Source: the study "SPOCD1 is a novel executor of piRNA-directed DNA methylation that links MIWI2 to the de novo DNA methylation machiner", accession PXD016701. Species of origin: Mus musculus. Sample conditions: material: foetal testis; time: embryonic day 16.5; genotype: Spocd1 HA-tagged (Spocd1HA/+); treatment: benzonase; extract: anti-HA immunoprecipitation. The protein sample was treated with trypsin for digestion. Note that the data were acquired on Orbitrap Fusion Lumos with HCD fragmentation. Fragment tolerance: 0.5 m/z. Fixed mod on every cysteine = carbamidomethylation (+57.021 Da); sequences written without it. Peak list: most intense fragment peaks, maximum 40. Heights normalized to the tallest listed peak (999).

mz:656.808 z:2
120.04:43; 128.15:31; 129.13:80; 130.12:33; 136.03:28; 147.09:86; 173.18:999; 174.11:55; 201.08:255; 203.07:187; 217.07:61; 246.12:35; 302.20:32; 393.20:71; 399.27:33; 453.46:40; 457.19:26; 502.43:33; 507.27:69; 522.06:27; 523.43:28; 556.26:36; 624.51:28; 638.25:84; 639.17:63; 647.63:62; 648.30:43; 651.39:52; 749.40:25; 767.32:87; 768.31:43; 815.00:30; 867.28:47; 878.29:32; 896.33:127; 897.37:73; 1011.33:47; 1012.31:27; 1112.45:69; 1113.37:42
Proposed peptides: {"TVTDEEMNFVK": "99%"}
Elemental formula: C56H89N13O21S
Matched intensity: 72%
Bond coverage: 9 of 10
Source protein: Ubiquitin carboxyl-terminal hydrolase 28 (Usp28, Q5I043)
Position in protein: 537-547
Observed mass: 1311.601 Da
Order taken from the database: T1-V2
Matched peaks: immonium F (120.04) | y(1)-H2O (129.13) | y(1) (147.09) | a(2) (173.18) | b(2) (201.08) | y(2) (246.12) | b(3) (302.20) | y(3) (393.20) | b(4)-H2O (399.27) | y(4) (507.27) | y(5) (638.25) | y(6)-H2O (749.40) | y(6) (767.32) | y(6) isotope (768.31) | y(7)-H2O (878.29) | y(7) (896.33) | y(7) isotope (897.37) | y(8) (1011.33) | y(8) isotope (1012.31) | y(9) (1112.45) | y(9) isotope (1113.37)